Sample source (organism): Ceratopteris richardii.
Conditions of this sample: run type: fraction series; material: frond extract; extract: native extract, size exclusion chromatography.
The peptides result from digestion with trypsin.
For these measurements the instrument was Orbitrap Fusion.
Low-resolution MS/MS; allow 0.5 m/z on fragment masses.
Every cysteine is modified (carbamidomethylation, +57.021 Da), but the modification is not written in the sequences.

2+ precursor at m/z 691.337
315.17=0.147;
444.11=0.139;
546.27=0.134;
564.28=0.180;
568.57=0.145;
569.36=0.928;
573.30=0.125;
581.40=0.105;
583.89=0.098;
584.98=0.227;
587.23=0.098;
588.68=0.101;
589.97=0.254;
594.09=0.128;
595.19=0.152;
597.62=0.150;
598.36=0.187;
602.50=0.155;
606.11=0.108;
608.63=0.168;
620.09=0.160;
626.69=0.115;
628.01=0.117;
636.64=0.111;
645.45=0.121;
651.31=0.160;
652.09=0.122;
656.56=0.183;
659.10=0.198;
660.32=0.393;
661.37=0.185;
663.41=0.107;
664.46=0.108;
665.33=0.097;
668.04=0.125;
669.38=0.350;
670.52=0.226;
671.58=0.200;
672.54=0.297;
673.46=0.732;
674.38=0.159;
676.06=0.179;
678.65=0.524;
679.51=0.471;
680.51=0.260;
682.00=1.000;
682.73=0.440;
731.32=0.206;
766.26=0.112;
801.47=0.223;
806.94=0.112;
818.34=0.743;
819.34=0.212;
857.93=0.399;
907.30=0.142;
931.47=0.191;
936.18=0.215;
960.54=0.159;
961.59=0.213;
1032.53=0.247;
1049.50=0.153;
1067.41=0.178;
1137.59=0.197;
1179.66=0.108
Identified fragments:
- 315.17: y3+
- 444.11: y4+
- 573.30: y5+
- 660.32: y6+
- 731.32: y7+
- 818.34: y8+
- 931.47: y9+
- 1032.53: y10+
- 1179.66: y11+
- 564.28: b5+
- 651.31: b6+
- 1067.41: b10+
- 546.27: b5-H2O+
- 1049.50: b10-H2O+
- 682.00: prec-H2O++
- 661.37: y6+ 13C
- 819.34: y8+ 13C
Peptide: AMFTLSASEEPAK, 99%
Formula: C60H96N14O21S
Theoretical neutral mass: 1380.6595 Da
Backbone bonds with an ion: 9 of 12
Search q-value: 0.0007
Protein: F-ATPase gamma subunit (KP509_04G095200, A0A8T2UZC2)
Position in protein: 137-149
Protein's organism: Ceratopteris richardii
Neutral mass: 1380.659 Da